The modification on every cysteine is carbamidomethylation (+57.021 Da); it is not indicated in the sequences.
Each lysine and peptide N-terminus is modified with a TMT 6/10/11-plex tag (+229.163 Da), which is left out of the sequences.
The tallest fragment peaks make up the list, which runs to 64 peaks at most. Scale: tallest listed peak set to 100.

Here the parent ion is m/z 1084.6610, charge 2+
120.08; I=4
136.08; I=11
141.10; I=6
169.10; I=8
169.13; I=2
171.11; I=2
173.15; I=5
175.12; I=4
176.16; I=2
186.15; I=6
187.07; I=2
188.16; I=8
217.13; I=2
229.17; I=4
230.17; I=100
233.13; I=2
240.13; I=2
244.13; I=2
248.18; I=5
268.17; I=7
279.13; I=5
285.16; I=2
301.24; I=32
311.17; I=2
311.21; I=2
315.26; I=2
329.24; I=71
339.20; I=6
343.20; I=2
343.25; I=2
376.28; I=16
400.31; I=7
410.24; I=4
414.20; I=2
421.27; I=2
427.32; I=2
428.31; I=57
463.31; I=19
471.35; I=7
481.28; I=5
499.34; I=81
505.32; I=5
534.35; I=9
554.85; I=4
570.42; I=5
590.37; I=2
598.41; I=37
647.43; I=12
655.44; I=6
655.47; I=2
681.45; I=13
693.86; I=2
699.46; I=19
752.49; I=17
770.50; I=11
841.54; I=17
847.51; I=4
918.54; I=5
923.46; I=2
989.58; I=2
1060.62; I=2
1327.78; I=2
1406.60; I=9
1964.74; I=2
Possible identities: {"VVAVTAAPAVAAAAELASK": "99%"}
Modified residues: only the fixed ones
Formula: C92[13C]8H172N22[15N]2O28
Monoisotopic mass: 2167.2982 Da
Precursor error: +4.3 ppm
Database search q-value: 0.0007
Residues whose order the peaks leave open: P8-V10, A14-E15
Marked peaks: 141.10 = internal-AP-CO; 169.10 = internal-AP; 171.11 = internal-VA; 230.17 = whole tag; 240.13 = internal-AAP; 244.13 = internal-TAA; 268.17 = internal-PAV; 285.16 = internal-AAAA; 301.24 = a1; 311.17 = internal-AAPA; 329.24 = b1; 339.20 = internal-APAV; 343.20 = internal-AVTA; 376.28 = y1; 400.31 = a2; 410.24 = internal-PAVAA; 428.31 = b2; 463.31 = y2; 471.35 = a3; 481.28 = internal-PAVAAA; 499.34 = b3; 534.35 = y3; 570.42 = a4; 598.41 = b4; 647.43 = y4; 681.45 = b5-H2O; 699.46 = b5; 752.49 = b6-H2O; 770.50 = b6; 841.54 = b7; 847.51 = y6; 918.54 = y7; 989.58 = y8; 1060.62 = y9; 1327.78 = y12

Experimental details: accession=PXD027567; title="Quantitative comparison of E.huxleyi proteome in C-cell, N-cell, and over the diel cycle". The origin of the sample is Emiliania huxleyi. Proteins were cut into peptides with trypsin. Instrument used: Q Exactive HF. Fragmentation used: HCD.